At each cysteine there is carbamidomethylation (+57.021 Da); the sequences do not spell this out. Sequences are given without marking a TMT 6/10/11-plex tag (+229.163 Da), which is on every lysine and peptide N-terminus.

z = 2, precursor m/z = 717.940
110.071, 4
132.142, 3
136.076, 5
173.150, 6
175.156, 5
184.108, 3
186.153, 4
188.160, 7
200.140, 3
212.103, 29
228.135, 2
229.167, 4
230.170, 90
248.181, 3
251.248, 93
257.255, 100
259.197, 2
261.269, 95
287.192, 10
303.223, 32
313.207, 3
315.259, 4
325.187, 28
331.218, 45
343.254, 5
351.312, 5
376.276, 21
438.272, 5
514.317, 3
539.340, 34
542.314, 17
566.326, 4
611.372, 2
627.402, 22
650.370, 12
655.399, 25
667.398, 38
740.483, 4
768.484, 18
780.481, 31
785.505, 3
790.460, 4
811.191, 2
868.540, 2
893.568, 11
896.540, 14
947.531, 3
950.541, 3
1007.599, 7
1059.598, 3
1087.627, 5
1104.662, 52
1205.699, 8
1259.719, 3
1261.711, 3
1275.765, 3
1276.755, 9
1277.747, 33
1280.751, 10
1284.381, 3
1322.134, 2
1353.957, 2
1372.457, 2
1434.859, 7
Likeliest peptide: TPNIIQYK
Match confidence: 99%
Calculated mass: 1433.8648 Da
Intensity explained: 51%
Bonds covered: 6 of 7
Stretches of unproven order: P2-N3
Fragment annotation: {"136.076": "Y immonium", "230.170": "intact tag", "303.223": "a1", "325.187": "PNI internal", "331.218": "b1", "376.276": "y1", "438.272": "PNII internal", "514.317": "a3", "539.340": "y2", "542.314": "b3", "566.326": "PNIIQ internal", "627.402": "a4", "650.370": "y3-17", "655.399": "b4", "667.398": "y3", "740.483": "a5", "768.484": "b5", "780.481": "y4", "868.540": "a6", "893.568": "y5", "896.540": "b6", "1059.598": "b7", "1087.627": "y7-17", "1104.662": "y7"}

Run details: organism=Mytilus galloprovincialis. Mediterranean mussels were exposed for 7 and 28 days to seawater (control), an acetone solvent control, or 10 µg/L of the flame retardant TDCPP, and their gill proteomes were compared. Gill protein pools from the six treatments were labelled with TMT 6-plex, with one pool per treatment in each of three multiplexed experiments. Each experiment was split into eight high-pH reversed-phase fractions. Sample conditions: run type: fraction series; material: gills; mixed conditions: control, solvent control (acetone) and TDCPP 10 µg/L at 7 and 28 days; extract: high pH reversed-phase peptide fraction; fraction: fraction 7. For digestion, trypsin was used. Acquired on LTQ Orbitrap Elite.